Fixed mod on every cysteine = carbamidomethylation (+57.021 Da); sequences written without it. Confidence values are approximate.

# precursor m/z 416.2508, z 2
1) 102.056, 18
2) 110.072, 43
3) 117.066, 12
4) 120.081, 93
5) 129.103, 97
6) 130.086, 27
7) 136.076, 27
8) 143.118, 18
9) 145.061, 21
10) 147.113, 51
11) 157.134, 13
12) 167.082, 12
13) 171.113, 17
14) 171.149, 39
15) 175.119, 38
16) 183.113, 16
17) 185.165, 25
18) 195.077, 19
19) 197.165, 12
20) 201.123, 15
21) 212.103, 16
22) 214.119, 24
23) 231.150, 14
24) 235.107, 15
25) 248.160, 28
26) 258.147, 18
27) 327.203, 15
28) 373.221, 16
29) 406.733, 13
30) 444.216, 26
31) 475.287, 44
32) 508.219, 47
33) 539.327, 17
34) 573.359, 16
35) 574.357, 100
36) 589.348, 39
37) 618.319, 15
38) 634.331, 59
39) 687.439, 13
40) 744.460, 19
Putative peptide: SGIVNITK
Conf.: 99%
PTMs: none; Molecular formula: C36H66N10O12; Monoisotopic mass: 830.4862 Da; Error: +1.1 ppm; Explained intensity: 38%; Bond coverage: 6 of 7; From protein: 3-oxoacyl-[acyl-carrier-protein] synthase 2 (C7S16_1537, A0AAW9D1F1); Protein's organism: Burkholderia thailandensis; Neutral mass: 830.487 Da; Residues whose order the peaks leave open: N5-I6
Peak annotations: 147.113 (y1), 248.160 (y2), 475.287 (y4), 574.357 (y5), 687.439 (y6), 744.460 (y7), 145.061 (b2), 258.147 (b3), 129.103 (y1-H2O), 130.086 (y1-NH3), 117.066 (a2), 327.203 (int IVN)

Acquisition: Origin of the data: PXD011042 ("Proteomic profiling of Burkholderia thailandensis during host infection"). The study's record names Homo sapiens and Burkholderia thailandensis. Experimental condition: extract: total lysate (input); fraction: gel band 9. Protein digestion was performed with trypsin. Recorded on Q Exactive.